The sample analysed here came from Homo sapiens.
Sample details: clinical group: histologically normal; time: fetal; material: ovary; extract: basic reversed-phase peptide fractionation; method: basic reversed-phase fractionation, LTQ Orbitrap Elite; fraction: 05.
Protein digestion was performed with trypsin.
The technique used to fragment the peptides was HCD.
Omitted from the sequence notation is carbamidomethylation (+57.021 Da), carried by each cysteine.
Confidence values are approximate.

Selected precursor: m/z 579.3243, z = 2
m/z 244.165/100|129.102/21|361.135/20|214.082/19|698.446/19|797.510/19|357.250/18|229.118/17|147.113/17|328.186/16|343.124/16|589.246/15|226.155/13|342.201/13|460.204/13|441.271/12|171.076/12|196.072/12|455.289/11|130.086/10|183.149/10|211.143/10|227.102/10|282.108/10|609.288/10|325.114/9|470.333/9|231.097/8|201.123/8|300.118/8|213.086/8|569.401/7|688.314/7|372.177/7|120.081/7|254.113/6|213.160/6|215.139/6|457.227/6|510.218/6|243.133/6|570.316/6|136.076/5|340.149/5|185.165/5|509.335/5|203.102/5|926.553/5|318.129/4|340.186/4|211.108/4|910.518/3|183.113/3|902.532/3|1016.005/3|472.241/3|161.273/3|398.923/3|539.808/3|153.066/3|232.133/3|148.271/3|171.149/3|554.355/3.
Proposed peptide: (+43.01)-STEVEVLLPK (99%)
Elemental formula: C51H88N12O18
Theoretical neutral mass: 1156.6340 Da
Precursor mass error: +0.1 ppm
Explained intensity: 73%
Measured neutral mass: 1156.634 Da
Stretches of unproven order: S1-T2
Assignments: 244.165 [y2], 129.102 [y1-H2O], 361.135 [b3], 214.082 [b2-H2O], 698.446 [y6], 797.510 [y7], 357.250 [y3], 229.118 [internal-EV], 147.113 [y1], 328.186 [internal-VEV], 343.124 [b3-H2O], 589.246 [b5], 226.155 [y2-H2O], 342.201 [internal-EVL], 460.204 [b4], 441.271 [internal-VEVL], 455.289 [internal-EVLL], 130.086 [y1-NH3], 183.149 [internal-LP-CO], 211.143 [internal-LP], 470.333 [y4], 231.097 [internal-TE], 201.123 [internal-EV-CO], 213.086 [internal-TE-H2O], 569.401 [y5], 688.314 [b6], 213.160 [internal-VL], 457.227 [internal-EVEV], 570.316 [precursor-H2O 2+], 185.165 [internal-VL-CO], 203.102 [internal-TE-CO], 926.553 [y8], 211.108 [internal-EV-H2O]